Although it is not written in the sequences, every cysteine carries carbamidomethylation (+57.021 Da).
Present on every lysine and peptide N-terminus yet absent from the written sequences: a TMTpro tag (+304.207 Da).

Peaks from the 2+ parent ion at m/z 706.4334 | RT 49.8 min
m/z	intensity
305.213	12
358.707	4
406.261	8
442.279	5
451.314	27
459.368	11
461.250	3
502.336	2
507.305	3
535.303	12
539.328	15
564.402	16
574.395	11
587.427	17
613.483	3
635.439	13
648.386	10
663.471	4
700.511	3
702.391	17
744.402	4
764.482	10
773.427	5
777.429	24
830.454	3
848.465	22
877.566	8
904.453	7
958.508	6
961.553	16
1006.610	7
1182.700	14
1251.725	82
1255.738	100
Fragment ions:
| m/z | ion |
|---|---|
| 451.314 | y(1) +K |
| 564.402 | y(2) +L |
| 635.439 | y(3) +A |
| 764.482 | y(4) +E |
| 877.566 | y(5) +I |
| 1006.610 | y(6) +E |
| 406.261 | b(1) +T |
| 535.303 | b(2) +E |
| 648.386 | b(3) +I |
| 777.429 | b(4) +E |
| 848.465 | b(5) +A |
| 961.553 | b(6) +L |
| 830.454 | b(5)-H2O |
| 507.305 | a(2) |
| 305.213 | tag ion |
Peptide matches:
  TEIEALK, probability 75%
  TELEALK, probability 25%
Mass alone cannot separate the I and L versions.
Neutral mass: 1410.852 Da

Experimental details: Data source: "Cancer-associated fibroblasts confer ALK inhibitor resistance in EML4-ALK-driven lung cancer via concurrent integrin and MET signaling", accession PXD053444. The sample derives from Homo sapiens. Conditions of this sample: run type: fraction series; extract: whole proteome (no phospho-enrichment); tmt channels: vehicle (DMSO) or ALK inhibitor (AL1), monoculture or coculture with fibroblasts, 4 replicates each; fraction: 12. Peptides were produced with trypsin as the protease. MS/MS acquired on Q Exactive.